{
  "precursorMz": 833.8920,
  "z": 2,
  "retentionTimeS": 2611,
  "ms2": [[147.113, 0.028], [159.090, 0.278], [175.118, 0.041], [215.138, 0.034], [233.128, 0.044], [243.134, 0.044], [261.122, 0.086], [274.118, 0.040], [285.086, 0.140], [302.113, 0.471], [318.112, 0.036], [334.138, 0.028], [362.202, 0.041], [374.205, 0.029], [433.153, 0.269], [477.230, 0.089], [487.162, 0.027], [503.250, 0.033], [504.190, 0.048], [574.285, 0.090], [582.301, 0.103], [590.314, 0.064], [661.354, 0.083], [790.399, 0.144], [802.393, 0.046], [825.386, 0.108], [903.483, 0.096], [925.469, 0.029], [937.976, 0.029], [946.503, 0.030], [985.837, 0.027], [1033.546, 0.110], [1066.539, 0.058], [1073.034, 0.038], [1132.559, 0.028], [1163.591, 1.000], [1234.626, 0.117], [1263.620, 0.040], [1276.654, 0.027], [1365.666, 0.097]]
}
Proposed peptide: WDMAPYIEAIDSQK - firm, 99%
Formula: C75H111N17O24S
Bonds covered: 11 of 13
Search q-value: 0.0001
Annotation: y1 at 147.113, imm(W) at 159.090, internal-IE-CO at 215.138, internal-PY-CO at 233.128, internal-IE at 243.134, internal-PY at 261.122, a2 at 274.118, b2 at 302.113, internal-DMA at 318.112, y3 at 362.202, internal-PYI at 374.205, b3 at 433.153, y4 at 477.230, internal-PYIE at 503.250, b4 at 504.190, internal-PYIEA at 574.285, y10(2+) at 582.301, y5 at 590.314, y6 at 661.354, y7 at 790.399, precursor-NH3(2+) at 825.386, y8 at 903.483, y9 at 1066.539, y10 at 1163.591, y11 at 1234.626, y12 at 1365.666

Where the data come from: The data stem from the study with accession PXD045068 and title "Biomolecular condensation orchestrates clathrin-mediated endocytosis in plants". Derived from Arabidopsis thaliana. The sample: strain: PSB-D; material: cell suspension culture. The protease here was trypsin. The instrument was Q Exactive.